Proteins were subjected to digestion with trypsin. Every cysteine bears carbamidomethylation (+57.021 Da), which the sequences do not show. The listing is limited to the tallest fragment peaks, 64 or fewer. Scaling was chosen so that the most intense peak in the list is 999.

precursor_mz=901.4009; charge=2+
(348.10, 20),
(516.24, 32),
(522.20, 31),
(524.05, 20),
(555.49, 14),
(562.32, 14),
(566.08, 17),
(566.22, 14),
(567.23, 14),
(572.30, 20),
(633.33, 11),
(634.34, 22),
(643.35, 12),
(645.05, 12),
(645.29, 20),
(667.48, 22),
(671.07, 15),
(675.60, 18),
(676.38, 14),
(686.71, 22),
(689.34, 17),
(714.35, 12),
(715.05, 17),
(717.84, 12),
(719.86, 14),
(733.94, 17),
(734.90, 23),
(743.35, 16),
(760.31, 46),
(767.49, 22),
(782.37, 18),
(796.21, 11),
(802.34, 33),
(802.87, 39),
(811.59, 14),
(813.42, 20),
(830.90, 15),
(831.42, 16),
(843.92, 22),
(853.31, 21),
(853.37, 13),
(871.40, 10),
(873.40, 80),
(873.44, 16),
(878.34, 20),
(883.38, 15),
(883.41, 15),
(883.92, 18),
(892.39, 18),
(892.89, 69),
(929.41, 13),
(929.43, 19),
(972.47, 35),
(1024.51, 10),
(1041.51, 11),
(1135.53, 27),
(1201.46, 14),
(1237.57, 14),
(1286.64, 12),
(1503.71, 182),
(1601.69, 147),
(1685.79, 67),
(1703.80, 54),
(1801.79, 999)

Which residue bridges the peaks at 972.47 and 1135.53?
Observed 163.06, residue mass 163.06, matched to tyrosine (Y).

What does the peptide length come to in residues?
15 amino acid residues.

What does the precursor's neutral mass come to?
1800.787 Da, calculated as (m/z − 1.00728) × 2.

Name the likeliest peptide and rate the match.
VTS(+79.97)PTTYVLDEDEPR [high, 95%]

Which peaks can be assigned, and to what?
m/z 516.24: y4
m/z 645.29: y5
m/z 760.31: y6
m/z 873.40: y7
m/z 972.47: y8
m/z 1135.53: y9
m/z 717.84: y12++
m/z 1601.69: y13
m/z 566.22: b5
m/z 929.41: b8
m/z 1503.71: y13-H3PO4
m/z 802.87: y14-H3PO4++
m/z 831.42: b8-H3PO4
m/z 892.39: parent-H2O++
m/z 892.89: parent-NH3++
m/z 1801.79: parent

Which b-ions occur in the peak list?
b5 and b8.

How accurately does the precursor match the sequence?
Error +3.0 ppm vs. calculated m/z 901.3982.

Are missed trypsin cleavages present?
No site was missed.